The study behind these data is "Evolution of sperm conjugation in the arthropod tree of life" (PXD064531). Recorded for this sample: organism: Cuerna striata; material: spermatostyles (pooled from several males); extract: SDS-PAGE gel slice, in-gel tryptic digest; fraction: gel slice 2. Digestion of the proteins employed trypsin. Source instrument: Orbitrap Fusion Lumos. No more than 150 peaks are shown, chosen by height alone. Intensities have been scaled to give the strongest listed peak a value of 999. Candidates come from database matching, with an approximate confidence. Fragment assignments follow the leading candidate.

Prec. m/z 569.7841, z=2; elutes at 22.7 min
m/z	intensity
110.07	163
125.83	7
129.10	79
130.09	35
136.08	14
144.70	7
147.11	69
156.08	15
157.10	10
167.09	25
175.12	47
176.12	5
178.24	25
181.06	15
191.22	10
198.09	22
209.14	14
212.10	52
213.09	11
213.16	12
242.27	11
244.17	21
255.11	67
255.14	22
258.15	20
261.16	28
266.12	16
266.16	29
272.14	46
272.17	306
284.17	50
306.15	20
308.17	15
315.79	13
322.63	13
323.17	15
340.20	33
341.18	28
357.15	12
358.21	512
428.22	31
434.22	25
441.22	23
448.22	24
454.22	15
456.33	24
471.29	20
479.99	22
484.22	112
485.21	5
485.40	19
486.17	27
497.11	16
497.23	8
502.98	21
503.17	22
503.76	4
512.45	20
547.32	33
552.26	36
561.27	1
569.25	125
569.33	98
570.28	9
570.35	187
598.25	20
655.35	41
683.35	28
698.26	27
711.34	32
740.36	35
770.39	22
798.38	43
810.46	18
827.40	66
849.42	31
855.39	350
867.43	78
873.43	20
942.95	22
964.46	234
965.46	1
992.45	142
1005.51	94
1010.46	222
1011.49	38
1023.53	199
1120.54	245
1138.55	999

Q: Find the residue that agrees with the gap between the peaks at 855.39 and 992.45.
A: The spacing comes out at 137.06. That corresponds to histidine (H), residue mass 137.06.

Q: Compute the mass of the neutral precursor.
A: 1137.554 Da, i.e. (m/z − 1.00728) × 2.

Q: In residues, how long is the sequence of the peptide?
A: Length: 11 residues.

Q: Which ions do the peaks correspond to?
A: y1 +K at 147.11, y2 +H at 284.17, y4 +SG at 428.22, y7 +GGI at 655.35, y8 +D at 770.39, y9 +P at 867.43, y9²⁺ at 434.22, y10 +R at 1023.53, b2 +DR at 272.14, b4 +PD at 484.22, b6 +GG at 598.25, b7 +I at 711.34, b8 +S at 798.38, b9 +G at 855.39, b10 +H at 992.45, y1-H2O at 129.10, y1-NH3 at 130.09, y2-H2O at 266.16, y9-H2O at 849.42, y10-H2O at 1005.51, y10-NH3²⁺ at 503.76, b2-NH3 at 255.11, a7 at 683.35, a9 at 827.40, a10 at 964.46, prec-NH3²⁺ at 561.27, prec at 1138.55, GIS internal at 258.15, imm(H) at 110.07, b4 iso1 at 485.21, a10 iso1 at 965.46

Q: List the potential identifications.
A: DRPDGGISGHK
Estimated probability: 99%

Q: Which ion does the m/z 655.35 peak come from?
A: At m/z 655.35: y7, corresponding to the last 7 residues (GGISGHK), charge 1+.

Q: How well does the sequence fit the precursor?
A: Since the calculated m/z is 569.7836, the error works out to +0.8 ppm.